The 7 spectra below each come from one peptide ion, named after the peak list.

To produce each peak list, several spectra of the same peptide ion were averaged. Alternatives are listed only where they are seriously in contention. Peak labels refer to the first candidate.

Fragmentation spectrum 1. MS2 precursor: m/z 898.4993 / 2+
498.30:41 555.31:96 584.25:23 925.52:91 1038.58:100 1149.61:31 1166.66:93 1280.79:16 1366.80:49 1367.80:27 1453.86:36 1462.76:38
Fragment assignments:
y4: 498.30
y5: 555.31
y10^2: 584.25
y8: 925.52
y9: 1038.58
y10-17: 1149.61
y10: 1166.66
b13-18: 1280.79
y12: 1366.80
y12 isotope: 1367.80
y13: 1453.86
Peptide: SSPASSLQLQELGPLLR (probable)
PTMs: none

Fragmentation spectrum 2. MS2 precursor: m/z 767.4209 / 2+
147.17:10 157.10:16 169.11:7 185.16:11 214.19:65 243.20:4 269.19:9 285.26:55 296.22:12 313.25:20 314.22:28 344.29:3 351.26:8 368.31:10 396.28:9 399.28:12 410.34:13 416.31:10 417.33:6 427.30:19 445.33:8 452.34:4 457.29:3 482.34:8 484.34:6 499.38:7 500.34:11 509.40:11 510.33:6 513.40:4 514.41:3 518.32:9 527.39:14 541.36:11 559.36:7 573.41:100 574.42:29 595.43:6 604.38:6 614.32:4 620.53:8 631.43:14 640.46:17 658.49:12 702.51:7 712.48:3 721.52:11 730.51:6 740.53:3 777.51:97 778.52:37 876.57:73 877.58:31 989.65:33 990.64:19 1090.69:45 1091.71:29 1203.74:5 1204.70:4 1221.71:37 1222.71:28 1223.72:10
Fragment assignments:
y1: 147.17
b2: 157.10
b3: 214.19
y2-17: 243.20
a4: 285.26
b4-17: 296.22
b4: 313.25
a5: 416.31
b5-17: 427.30
b6-18: 527.39
y5: 573.41
y5 isotope: 574.42
b7-18: 640.46
b7: 658.49
y6-18: 702.51
y7: 777.51
y7 isotope: 778.52
y8: 876.57
y8 isotope: 877.58
y9: 989.65
y9 isotope: 990.64
y10: 1090.69
y10 isotope: 1091.71
y11-18: 1203.74
y11: 1221.71
y11 isotope: 1222.71
Peptide: VGGVMTLVGFPSEIK (secure)
PTMs: none

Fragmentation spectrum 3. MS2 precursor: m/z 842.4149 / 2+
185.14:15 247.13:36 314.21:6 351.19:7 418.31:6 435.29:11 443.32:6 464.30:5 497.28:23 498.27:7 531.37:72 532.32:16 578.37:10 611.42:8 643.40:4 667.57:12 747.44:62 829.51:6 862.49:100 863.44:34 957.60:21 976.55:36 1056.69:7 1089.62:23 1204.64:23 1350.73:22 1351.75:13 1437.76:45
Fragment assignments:
b2: 247.13
b4-17: 464.30
y5: 531.37
y5 isotope: 532.32
b5-18: 578.37
y7: 747.44
y8: 862.49
y8 isotope: 863.44
y9-18: 957.60
y12: 1350.73
y12 isotope: 1351.75
y13: 1437.76
Peptide: VFSFDLLDTDGGEIR (probable)
PTMs: none

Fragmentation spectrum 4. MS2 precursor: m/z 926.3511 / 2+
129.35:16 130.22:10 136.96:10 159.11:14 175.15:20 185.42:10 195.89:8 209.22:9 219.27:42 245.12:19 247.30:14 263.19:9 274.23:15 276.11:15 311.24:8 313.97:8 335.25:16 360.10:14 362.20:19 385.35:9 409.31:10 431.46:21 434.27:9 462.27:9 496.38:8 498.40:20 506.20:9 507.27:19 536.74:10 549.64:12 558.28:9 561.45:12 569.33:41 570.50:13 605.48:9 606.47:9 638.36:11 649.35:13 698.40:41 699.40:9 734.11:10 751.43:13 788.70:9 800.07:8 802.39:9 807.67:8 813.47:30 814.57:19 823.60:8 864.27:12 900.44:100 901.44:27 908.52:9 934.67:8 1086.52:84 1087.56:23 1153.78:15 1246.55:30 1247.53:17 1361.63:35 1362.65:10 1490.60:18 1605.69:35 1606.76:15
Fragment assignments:
immonium W: 159.11
y1: 175.15
a2: 219.27
b2: 247.30
y2: 335.25
b3: 362.20
y3: 498.40
y4: 569.33
y4 isotope: 570.50
y5: 698.40
y5 isotope: 699.40
y6: 813.47
y6 isotope: 814.57
y7: 900.44
y7 isotope: 901.44
y8: 1086.52
y8 isotope: 1087.56
y9: 1246.55
y9 isotope: 1247.53
y10: 1361.63
y10 isotope: 1362.65
y11: 1490.60
y12: 1605.69
y12 isotope: 1606.76
Peptide: VFDEDC[Carbamidomethyl]WSDEAYC[Carbamidomethyl]R (secure)
PTMs: carbamidomethylation on C6 and carbamidomethylation on C13

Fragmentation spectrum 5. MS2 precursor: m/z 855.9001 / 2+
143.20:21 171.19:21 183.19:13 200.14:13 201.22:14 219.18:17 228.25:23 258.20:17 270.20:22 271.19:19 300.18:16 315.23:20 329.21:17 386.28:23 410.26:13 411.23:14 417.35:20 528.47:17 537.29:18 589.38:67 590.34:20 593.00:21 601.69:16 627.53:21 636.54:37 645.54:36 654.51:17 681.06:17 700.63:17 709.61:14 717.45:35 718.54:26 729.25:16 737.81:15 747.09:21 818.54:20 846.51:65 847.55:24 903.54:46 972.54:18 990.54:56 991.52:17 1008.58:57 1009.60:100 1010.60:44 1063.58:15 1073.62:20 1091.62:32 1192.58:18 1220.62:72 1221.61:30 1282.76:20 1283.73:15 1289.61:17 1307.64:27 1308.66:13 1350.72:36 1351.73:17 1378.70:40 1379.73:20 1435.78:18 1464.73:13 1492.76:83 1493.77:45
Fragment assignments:
y2-18: 201.22
y2: 219.18
y3-18: 258.20
b2: 270.20
y4-18: 315.23
y5-18: 386.28
b3: 417.35
b5: 589.38
b5 isotope: 590.34
b12^2: 654.51
b6: 717.45
b15^2: 747.09
a7: 818.54
b7: 846.51
b7 isotope: 847.55
b8: 903.54
b9-18: 972.54
b9: 990.54
b9 isotope: 991.52
a10: 1063.58
b10-18: 1073.62
b10: 1091.62
b11: 1220.62
b11 isotope: 1221.61
b12-18: 1289.61
b12: 1307.64
b12 isotope: 1308.66
b13: 1378.70
b13 isotope: 1379.73
b14: 1435.78
a15: 1464.73
b15: 1492.76
b15 isotope: 1493.77
Peptide: RIFGDQEGSTESAGGLS (secure)
PTMs: none

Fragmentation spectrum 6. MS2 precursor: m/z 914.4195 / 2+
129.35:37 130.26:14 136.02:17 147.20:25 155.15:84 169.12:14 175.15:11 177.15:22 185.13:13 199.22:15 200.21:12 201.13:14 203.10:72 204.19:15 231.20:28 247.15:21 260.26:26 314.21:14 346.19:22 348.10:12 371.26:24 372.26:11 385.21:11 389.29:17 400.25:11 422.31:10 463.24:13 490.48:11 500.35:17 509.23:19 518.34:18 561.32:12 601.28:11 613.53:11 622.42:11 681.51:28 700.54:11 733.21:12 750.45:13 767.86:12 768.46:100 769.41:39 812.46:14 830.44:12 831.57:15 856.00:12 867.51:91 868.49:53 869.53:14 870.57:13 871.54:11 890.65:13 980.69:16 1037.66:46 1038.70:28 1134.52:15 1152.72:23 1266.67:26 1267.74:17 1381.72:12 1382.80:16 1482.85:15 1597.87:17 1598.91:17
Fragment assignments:
immonium Y: 136.02
y1: 147.20
a2: 203.10
b2: 231.20
y2: 260.26
b3: 346.19
y3-18: 371.26
y3: 389.29
y4-18: 500.35
y4: 518.34
y5: 681.51
y6-18: 750.45
y6: 768.46
y6 isotope: 769.41
b8-18: 830.44
y7: 867.51
y7 isotope: 868.49
y8: 980.69
y9: 1037.66
y9 isotope: 1038.70
y10: 1152.72
y11: 1266.67
y11 isotope: 1267.74
y12: 1381.72
y13: 1482.85
y14: 1597.87
y14 isotope: 1598.91
Peptide: VMDTDNDGIVSYEELK (secure)
PTMs: none

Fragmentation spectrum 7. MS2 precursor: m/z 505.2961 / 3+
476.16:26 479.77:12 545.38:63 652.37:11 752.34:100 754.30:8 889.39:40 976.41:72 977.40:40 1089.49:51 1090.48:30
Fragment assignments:
y4: 476.16
y8-18^2: 479.77
y9^2: 545.38
y6: 752.34
y7: 889.39
y8: 976.41
y8 isotope: 977.40
y9: 1089.49
y9 isotope: 1090.48
Peptide: VLIVLSHYLETAR (probable)
PTMs: none

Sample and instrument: Taxonomy: Zea mays. Fragmentation by HCD. Expect fragment mass errors of up to 0.5 m/z.